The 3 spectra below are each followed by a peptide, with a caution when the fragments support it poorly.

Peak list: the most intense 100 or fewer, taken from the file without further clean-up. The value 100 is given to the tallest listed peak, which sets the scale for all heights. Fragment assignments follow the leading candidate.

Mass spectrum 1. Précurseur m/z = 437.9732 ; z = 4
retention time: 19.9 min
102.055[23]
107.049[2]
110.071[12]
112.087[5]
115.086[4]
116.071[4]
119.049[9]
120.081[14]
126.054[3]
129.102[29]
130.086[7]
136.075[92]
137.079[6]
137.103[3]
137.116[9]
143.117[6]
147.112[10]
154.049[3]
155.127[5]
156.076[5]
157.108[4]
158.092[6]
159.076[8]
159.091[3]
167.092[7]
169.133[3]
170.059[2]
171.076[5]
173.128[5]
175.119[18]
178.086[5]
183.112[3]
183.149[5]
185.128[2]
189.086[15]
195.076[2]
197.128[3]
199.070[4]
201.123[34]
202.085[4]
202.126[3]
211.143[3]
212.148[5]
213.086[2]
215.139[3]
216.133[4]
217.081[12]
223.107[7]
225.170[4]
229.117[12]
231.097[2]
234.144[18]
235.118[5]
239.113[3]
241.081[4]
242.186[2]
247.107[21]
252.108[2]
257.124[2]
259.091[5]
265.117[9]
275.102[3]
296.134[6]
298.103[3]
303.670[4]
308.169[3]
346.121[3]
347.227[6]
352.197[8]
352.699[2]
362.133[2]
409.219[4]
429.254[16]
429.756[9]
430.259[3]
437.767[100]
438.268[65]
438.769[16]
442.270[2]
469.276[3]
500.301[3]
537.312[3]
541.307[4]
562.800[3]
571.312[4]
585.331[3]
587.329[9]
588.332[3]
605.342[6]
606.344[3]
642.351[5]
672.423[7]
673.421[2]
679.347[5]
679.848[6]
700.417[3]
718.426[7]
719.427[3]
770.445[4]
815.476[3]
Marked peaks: 147.11: y1; 234.14: y2; 347.23: y3; 541.31: y4; 642.35: y5; 770.45: y6; 442.27: y7^2; 571.31: y9^2; 679.35: y11^2; 229.12: b2; 129.10: y1-H2O; 130.09: y1-NH3; 216.13: y2-H2O; 562.80: y9-NH3^2; 201.12: a2; 346.12: int(SEE); 409.22: int(TH[Carbamidomethyl]I); 537.31: int(LKTH[Carbamidomethyl]); 102.06: immonium E; 110.07: immonium H; 136.08: immonium Y; 137.08: immonium Y iso1; 202.13: a2 iso1; 679.85: y11^2 iso1
Call: VEYSEEELKTH[Carbamidomethyl]ISK
ID confidence: moderate
Close rivals: none

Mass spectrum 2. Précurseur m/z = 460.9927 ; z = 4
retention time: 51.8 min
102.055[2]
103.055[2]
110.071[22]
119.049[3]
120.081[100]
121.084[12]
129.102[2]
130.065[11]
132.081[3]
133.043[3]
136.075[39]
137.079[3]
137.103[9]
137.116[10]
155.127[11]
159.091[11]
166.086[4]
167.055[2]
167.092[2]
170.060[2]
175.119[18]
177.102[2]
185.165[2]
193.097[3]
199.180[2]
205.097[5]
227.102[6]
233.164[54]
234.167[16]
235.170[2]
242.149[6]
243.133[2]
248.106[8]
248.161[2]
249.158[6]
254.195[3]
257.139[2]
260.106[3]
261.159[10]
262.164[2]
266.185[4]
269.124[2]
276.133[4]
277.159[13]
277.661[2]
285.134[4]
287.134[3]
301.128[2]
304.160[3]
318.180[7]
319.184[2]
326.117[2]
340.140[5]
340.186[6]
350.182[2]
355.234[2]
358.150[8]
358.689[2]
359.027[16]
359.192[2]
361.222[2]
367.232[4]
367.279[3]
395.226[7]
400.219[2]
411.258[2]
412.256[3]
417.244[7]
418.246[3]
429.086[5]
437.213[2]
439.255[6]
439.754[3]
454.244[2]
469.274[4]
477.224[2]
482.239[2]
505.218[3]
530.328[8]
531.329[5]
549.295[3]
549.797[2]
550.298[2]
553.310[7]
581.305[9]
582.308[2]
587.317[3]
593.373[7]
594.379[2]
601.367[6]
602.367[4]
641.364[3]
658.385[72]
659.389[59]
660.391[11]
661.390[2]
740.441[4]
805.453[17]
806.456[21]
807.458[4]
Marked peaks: 155.13: y1; 254.20: y2; 367.28: y3; 593.37: y5; 740.44: y6; 439.26: y7^2; 549.30: y9^2; 266.19: b2; 395.23: b3; 581.31: b4; 137.12: y1-H2O; 249.16: b2-NH3; 367.23: a3; 553.31: a4; 340.19: int(PEL); 358.15: int(GYH); 482.24: int(R[Label:13C(6)15N(4)]EW); 505.22: int(GYHF); 102.06: immonium E; 110.07: immonium H; 120.08: immonium F; 136.08: immonium Y; 159.09: immonium W; 121.08: immonium F iso1; 137.08: immonium Y iso1; 439.75: y7^2 iso1; 549.80: y9^2 iso1; 550.30: y9^2 iso2; 582.31: b4 iso1; 594.38: y5 iso1
Call: VR[Label:13C(6)15N(4)]EWYGYHFPELVK[Label:13C(6)15N(2)]
ID confidence: very high
Close rivals: none
Calculated mass: 1839.9427 Da
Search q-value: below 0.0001
Protein match: Nucleolar protein 56 (NOP56, O00567)

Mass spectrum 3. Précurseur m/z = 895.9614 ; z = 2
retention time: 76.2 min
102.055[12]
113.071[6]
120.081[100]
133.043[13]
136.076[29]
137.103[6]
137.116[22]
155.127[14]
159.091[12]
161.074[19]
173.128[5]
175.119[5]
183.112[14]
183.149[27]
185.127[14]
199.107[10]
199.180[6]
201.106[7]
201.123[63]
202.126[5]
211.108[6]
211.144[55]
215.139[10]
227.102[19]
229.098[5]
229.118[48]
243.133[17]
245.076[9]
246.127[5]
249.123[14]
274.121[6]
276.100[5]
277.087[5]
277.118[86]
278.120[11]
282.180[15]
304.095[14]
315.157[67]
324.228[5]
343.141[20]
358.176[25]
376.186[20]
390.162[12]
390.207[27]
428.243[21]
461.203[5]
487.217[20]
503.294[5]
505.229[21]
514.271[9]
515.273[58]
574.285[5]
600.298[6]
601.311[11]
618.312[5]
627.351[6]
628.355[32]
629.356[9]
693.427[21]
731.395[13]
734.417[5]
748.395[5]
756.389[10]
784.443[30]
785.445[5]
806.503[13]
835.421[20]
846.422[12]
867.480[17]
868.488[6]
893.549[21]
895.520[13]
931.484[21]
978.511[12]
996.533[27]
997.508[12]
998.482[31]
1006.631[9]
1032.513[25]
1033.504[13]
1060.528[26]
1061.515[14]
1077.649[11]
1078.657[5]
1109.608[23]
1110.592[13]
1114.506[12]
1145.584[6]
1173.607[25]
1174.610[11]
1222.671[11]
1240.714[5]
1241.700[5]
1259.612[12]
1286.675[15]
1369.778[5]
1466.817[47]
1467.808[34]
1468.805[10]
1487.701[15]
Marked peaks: 155.13: y1; 315.16: y2; 428.24: y3; 515.27: y4; 628.36: y5; 784.44: y7; 931.48: y8; 1060.53: y9; 1173.61: y10; 229.12: b2; 376.19: b3; 505.23: b4; 618.31: b5; 731.40: b6; 137.12: y1-H2O; 867.48: y8-CH4SO; 1109.61: y10-CH4SO; 211.11: b2-H2O; 358.18: b3-H2O; 487.22: b4-H2O; 600.30: b5-H2O; 102.06: a1; 201.12: a2; 120.08: immonium F; 133.04: immonium C(cam); 202.13: a2 iso1; 629.36: y5 iso1; 785.45: y7 iso1; 868.49: y8-CH4SO iso1; 1174.61: y10 iso1
Call: EVFELLEM[Oxidation]GVLSLC[Carbamidomethyl]K[Label:13C(6)15N(2)]
ID confidence: very high
Close rivals: none
Calculated mass: 1789.9085 Da
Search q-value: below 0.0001
Protein match: Protein CMSS1 (CMSS1, Q9BQ75)

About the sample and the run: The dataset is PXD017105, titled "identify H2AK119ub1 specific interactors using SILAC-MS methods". The material is from Homo sapiens. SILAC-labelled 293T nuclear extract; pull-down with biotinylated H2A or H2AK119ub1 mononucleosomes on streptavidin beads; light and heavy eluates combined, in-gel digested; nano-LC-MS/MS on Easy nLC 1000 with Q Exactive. Protein cleavage by trypsin. Instrument: Q Exactive, HCD.